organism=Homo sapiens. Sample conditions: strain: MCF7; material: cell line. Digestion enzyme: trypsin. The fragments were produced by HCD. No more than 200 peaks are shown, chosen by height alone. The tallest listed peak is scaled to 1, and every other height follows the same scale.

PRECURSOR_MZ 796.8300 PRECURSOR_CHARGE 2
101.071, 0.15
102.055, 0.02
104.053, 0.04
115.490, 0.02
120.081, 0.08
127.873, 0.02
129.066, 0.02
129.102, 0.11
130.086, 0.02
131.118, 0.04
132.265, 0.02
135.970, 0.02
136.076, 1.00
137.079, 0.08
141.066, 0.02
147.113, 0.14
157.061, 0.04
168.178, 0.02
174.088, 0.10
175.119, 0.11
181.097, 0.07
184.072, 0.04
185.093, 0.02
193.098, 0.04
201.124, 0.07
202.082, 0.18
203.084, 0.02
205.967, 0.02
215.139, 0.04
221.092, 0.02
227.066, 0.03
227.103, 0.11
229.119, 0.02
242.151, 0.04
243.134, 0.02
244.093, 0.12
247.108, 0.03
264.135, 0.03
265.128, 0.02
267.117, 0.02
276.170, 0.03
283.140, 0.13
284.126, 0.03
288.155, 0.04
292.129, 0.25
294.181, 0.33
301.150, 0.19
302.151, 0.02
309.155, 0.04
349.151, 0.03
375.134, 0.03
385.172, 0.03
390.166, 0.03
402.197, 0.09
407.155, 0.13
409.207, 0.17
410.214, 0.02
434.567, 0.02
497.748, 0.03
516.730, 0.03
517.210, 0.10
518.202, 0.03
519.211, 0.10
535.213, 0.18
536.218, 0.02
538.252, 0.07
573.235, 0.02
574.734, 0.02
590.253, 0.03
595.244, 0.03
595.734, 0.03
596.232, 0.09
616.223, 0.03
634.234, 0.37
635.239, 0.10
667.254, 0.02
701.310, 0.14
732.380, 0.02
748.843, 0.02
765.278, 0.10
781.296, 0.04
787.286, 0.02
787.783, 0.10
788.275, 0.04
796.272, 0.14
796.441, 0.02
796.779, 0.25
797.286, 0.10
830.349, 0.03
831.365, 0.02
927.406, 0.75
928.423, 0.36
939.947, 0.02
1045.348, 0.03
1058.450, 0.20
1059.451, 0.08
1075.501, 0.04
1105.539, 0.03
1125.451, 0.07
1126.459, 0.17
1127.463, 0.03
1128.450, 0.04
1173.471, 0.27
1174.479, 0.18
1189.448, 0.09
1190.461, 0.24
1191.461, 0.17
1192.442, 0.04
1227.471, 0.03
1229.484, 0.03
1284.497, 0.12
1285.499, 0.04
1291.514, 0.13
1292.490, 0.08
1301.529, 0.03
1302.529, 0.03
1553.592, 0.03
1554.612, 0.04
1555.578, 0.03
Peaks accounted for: 101.07 a2; 102.06 immonium E; 104.05 immonium M; 120.08 immonium F; 129.07 b2; 129.10 y1-H2O; 130.09 y1-NH3; 136.08 immonium Y; 137.08 immonium Y iso1; 147.11 y1; 193.10 internal-GY-CO; 221.09 internal-GY; 227.10 internal-PE; 244.09 internal-QD; 264.14 a3; 276.17 y2-H2O; 292.13 b3; 294.18 y2; 349.15 internal-GYQ; 375.13 internal-QDM; 390.17 internal-PEY; 407.16 internal-YQD; 409.21 y3; 410.21 y3 iso1; 517.21 b5-H2O; 519.21 internal-PEYE; 535.21 b5; 536.22 b5 iso1; 538.25 y4; 634.23 internal-PEYEN[Deamidated]; 635.24 internal-PEYEN[Deamidated] iso1; 701.31 y5; 781.30 internal-PEYEN[Deamidated]F; 830.35 y6; 927.41 y7; 1058.45 y8; 1059.45 y8 iso1; 1173.47 y9; 1174.48 y9 iso1; 1284.50 y10-NH3; 1285.50 y10-NH3 iso1; 1301.53 y10; 1302.53 y10 iso1
Top hit: AGYQDMPEYEN[Deamidated]FK
Conf.: almost certain
PTMs: deamidation on N11
Elemental formula: C71H97N15O25S
Monoisotopic mass: 1591.6501 Da
Mass error: -2.9 ppm
Source protein: Protein transport protein Sec23B (SEC23B, Q15437)
Observed mass: 1591.645 Da